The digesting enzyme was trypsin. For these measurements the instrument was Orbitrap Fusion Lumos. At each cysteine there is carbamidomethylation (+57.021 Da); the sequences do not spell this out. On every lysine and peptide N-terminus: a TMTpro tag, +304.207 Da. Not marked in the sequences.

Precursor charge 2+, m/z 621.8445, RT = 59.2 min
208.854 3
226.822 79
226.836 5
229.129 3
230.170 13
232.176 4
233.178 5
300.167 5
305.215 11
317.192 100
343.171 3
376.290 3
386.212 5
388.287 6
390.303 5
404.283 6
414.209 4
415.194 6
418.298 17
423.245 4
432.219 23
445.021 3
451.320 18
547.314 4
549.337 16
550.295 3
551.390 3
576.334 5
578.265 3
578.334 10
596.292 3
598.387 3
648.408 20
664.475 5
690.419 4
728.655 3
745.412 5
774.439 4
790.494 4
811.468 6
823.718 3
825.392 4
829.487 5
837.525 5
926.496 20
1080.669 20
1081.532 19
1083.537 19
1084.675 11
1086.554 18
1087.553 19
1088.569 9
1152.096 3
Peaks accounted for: 317.192: y3; 432.219: y4; 825.392: y7; 418.298: b1; 549.337: b2; 648.408: b3; 811.468: b4; 926.496: b5; 229.129: y2-NH3; 300.167: y3-NH3; 414.209: y4-H2O; 415.194: y4-NH3; 390.303: a1; 305.215: cleaved tag
Likeliest peptide: LMVYN(deam)AAR
Match confidence: 99%
Mods: deamidation on N5
Formula: C49[13C]7H92N12[15N]2O15S
Monoisotopic mass: 1241.6763 Da
Mass error: -1.5 ppm
Intensity explained: 41%
Cleavages seen: 5 of 7
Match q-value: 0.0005
Protein: Short/branched chain specific acyl-CoA dehydrogenase, mitochondrial (Bd1973, Q6MLN4)
Residues: 305-312
Species: Bdellovibrio bacteriovorus
Observed mass: 1241.674 Da
Residues whose order the peaks leave open: A6-R8